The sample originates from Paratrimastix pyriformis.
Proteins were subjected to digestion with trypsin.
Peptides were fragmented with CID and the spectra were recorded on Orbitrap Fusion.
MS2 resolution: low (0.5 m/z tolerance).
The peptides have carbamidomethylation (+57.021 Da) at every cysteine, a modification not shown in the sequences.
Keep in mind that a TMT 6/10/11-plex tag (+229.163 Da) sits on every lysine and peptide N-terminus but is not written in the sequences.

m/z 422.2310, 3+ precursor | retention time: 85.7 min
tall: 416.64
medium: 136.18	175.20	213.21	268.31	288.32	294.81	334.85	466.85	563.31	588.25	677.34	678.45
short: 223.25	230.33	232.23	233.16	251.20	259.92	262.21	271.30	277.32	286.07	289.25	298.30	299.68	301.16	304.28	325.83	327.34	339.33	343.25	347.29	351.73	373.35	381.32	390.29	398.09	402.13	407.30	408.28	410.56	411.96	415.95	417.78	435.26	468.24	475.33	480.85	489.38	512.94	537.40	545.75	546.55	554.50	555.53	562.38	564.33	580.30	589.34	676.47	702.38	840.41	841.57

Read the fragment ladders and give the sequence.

Converting the precursor at m/z 422.2310 (3+) to neutral mass gives 1263.671 Da.

From a start of water plus a proton (19.018), the y ions read from the C-terminal end:
y1 175.20: +156.18 = R
y2 288.32: +113.12 = L/I
y4 588.25: +299.93 = perhaps H + Y, or N + W (order unknown)
y5 702.38: +114.13 = N
Last y ion to whole peptide (MH+): 562.30 = perhaps F + W, or M(+15.99) + W, after taking off the terminal +229.16 (order unknown)

Start at 1.007 (a proton) and follow the b series from the N-terminus:
b2 563.31: +562.30 = perhaps F + W, or M(+15.99) + W, after taking off the terminal +229.16 (order unknown)
b3 677.34: +114.03 = N
b4 840.41: +163.07 = Y
Last b -> MH+ - H2O (whole peptide): 406.26 = a gap of unknown composition

Joining the ladders at b 840.41 and y 288.32: 136.96 = H

Sequence with mass gaps: {562.30}NYHLR. Any L could be I.

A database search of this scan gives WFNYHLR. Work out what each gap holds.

The gap of 562.30 is [TMT6plex]-WF, calculated 562.311.
Peptide mass: 1263.672 Da (calculated).

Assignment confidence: 0.99
Ion assignments: y(2) = 288.32; b(3) = 677.34; y(4) = 588.25; b(2) = 563.31; y(4)^2 = 294.81; y(1) = 175.20; immonium Y = 136.18; b(3) isotope = 678.45; y(3)^2 = 213.21; b(5)^2 = 489.38; b(4) = 840.41; b(4) isotope = 841.57; y(3)-NH3 = 408.28; y(4) isotope = 589.34; y(5)^2 = 351.73; y(5) = 702.38; b(2) isotope = 564.33; b(6)^2 = 545.75